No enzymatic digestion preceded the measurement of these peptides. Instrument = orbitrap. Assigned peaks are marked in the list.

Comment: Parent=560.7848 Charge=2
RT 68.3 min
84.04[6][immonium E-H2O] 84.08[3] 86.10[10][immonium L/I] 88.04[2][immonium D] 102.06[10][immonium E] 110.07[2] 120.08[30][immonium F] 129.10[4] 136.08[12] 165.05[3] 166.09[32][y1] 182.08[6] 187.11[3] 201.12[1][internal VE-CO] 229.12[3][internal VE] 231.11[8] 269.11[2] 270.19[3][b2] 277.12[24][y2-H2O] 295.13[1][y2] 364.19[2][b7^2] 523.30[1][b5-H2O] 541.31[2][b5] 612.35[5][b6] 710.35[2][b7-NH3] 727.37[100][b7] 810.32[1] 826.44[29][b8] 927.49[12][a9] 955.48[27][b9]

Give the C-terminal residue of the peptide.
Residue: phenylalanine (F).

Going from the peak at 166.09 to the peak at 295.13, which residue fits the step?
Spacing 129.04 -> glutamate (E), residue mass 129.04.

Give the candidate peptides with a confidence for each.
RLPSSADVEF
Probability correct: 0.99

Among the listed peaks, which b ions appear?
b2, b5, b6, b7, b8 and b9.

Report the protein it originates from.
Tyrosinase (TYR, P14679), residues 311 to 320.

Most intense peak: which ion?
At m/z 727.37: b7, corresponding to the first 7 residues (RLPSSAD), charge 1+.